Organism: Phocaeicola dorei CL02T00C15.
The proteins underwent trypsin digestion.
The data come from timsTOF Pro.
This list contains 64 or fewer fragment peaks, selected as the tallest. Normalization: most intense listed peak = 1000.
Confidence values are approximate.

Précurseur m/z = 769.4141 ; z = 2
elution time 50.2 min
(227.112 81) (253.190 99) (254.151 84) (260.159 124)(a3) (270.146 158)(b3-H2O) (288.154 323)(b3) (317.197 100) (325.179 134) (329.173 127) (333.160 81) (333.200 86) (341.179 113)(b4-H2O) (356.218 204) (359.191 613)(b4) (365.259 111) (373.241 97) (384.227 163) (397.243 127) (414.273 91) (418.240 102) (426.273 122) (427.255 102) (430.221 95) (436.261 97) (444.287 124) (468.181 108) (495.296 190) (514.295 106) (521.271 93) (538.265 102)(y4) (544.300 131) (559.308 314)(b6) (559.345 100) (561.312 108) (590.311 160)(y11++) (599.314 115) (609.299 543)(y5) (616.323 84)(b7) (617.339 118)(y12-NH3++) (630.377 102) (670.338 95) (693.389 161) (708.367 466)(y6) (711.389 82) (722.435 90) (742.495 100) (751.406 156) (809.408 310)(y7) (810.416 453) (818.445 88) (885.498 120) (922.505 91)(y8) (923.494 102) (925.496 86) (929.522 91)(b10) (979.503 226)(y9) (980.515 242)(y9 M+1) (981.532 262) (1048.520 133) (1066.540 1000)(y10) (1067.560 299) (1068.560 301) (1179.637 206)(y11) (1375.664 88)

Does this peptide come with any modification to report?
No, none.

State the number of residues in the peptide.
Residues: 15.

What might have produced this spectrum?
SSIALSGLTVAESFR
Certainty: 0.99

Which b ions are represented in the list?
b3, b4, b6, b7 and b10.

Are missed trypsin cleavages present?
No, none.

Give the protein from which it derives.
ATP synthase subunit beta (atpD, A0A076J3L9), residues 254 to 268.